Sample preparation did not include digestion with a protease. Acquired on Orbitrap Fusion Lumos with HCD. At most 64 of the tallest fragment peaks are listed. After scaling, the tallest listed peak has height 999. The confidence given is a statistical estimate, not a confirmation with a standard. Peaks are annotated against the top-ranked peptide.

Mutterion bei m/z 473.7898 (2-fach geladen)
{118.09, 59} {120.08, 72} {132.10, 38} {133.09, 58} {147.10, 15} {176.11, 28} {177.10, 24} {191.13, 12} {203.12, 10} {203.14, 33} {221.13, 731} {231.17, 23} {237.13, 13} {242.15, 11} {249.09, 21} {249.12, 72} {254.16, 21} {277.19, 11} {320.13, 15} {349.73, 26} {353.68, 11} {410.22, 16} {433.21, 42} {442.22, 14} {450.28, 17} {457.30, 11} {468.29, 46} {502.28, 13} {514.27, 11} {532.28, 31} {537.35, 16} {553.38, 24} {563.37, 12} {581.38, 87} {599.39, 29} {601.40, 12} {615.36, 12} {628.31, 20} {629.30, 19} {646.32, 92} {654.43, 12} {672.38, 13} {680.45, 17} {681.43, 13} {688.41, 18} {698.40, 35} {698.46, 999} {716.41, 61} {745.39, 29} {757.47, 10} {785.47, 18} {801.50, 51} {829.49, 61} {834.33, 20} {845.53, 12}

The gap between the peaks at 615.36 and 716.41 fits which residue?
The residue matching the gap of 101.05 is threonine (T), residue mass 101.05.

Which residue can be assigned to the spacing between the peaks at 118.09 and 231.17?
A difference of 113.08 is observed; it matches leucine or isoleucine (L/I), residue mass 113.08.

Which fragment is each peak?
* 118.09 = y1 +V
* 231.17 = y2 +L
* 601.40 = y5 +RIT
* 698.46 = y6 +P
* 349.73 = y6++
* 845.53 = y7 +F
* 249.12 = b2 +TF
* 502.28 = b4 +PR
* 615.36 = b5 +I
* 716.41 = b6 +T
* 829.49 = b7 +L
* 680.45 = y6-H2O
* 681.43 = y6-NH3
* 698.40 = b6-H2O
* 221.13 = a2
* 688.41 = a6
* 801.50 = a7
* 254.16 = internal PR
* 468.29 = internal PRIT
* 581.38 = internal PRITL
* 120.08 = imm. F

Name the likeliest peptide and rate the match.
* TFPRITLV 0.99

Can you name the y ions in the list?
y1, y2, y5, y6 and y7.

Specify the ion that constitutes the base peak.
The signal at m/z 698.46 corresponds to y6, namely the last 6 residues (PRITLV), charge 1+.

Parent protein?
Cytochrome P450 26B1 (CYP26B1, Q9NR63), residues 470 to 477.